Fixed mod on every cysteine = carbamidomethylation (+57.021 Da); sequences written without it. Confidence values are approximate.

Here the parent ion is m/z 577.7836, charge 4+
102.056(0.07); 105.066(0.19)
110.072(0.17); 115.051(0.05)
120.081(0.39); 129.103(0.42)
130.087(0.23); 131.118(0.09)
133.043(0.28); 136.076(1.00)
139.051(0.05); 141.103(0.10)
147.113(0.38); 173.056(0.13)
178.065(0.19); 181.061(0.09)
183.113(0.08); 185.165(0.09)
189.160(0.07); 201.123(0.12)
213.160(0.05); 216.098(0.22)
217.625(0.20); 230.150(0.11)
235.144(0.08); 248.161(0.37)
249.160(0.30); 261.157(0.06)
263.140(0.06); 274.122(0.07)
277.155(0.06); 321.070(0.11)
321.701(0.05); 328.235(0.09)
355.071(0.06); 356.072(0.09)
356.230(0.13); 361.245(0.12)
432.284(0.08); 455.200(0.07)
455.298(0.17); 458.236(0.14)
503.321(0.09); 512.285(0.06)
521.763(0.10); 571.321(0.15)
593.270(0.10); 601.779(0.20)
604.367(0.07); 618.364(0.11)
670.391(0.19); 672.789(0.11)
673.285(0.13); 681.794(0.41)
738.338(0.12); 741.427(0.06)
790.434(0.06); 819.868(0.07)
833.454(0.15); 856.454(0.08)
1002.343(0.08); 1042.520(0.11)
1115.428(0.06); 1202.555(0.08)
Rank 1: SQK(gg)IVYICCGEDHTAALTK [0.99]
Monoisotopic mass: 2307.0988 Da | Error: +2.8 ppm | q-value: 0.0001 | Organism: Homo sapiens | Stretches of unproven order: S1-Q2, G10-E11
Assignments:
102.056(0.07) immonium E; 105.066(0.19) ?
110.072(0.17) immonium H; 115.051(0.05) ?
120.081(0.39) ?; 129.103(0.42) y1-H2O
130.087(0.23) y1-NH3; 131.118(0.09) ?
133.043(0.28) immonium C(cam); 136.076(1.00) immonium Y
139.051(0.05) ?; 141.103(0.10) ?
147.113(0.38) y1; 173.056(0.13) ?
178.065(0.19) ?; 181.061(0.09) ?
183.113(0.08) ?; 185.165(0.09) internal IV-CO
189.160(0.07) ?; 201.123(0.12) ?
213.160(0.05) internal IV; 216.098(0.22) b2
217.625(0.20) ?; 230.150(0.11) y2-H2O
235.144(0.08) internal VY-CO; 248.161(0.37) y2
249.160(0.30) ?; 261.157(0.06) ?
263.140(0.06) internal VY; 274.122(0.07) internal IC
277.155(0.06) b4-H2O(2+); 321.070(0.11) internal CC
321.701(0.05) ?; 328.235(0.09) internal K(gg)I-CO
355.071(0.06) ?; 356.072(0.09) ?
356.230(0.13) internal K(gg)I; 361.245(0.12) y3
432.284(0.08) y4; 455.200(0.07) ?
455.298(0.17) internal K(gg)IV; 458.236(0.14) b3
503.321(0.09) y5; 512.285(0.06) ?
521.763(0.10) y10(2+); 571.321(0.15) b4
593.270(0.10) y11-NH3(2+); 601.779(0.20) y11(2+)
604.367(0.07) y6; 618.364(0.11) internal K(gg)IVY
670.391(0.19) b5; 672.789(0.11) y12-H2O(2+)
673.285(0.13) y12-NH3(2+); 681.794(0.41) y12(2+)
738.338(0.12) y13(2+); 741.427(0.06) y7
790.434(0.06) ?; 819.868(0.07) y14(2+)
833.454(0.15) b6; 856.454(0.08) y8
1002.343(0.08) ?; 1042.520(0.11) y10
1115.428(0.06) ?; 1202.555(0.08) y11

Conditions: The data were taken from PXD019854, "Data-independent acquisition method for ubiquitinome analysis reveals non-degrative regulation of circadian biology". The specimen is from Homo sapiens. Sample conditions: strain: U2OS; material: cells; treatment: MG132 (proteasome inhibitor); dose: 10 µM; time: 4 h; medium: DMEM with 10% fetal bovine serum; extract: diGly (K-ε-GG) antibody enrichment; fraction: pool P2. Digest: trypsin. MS instrument: Q Exactive | fragmentation: HCD.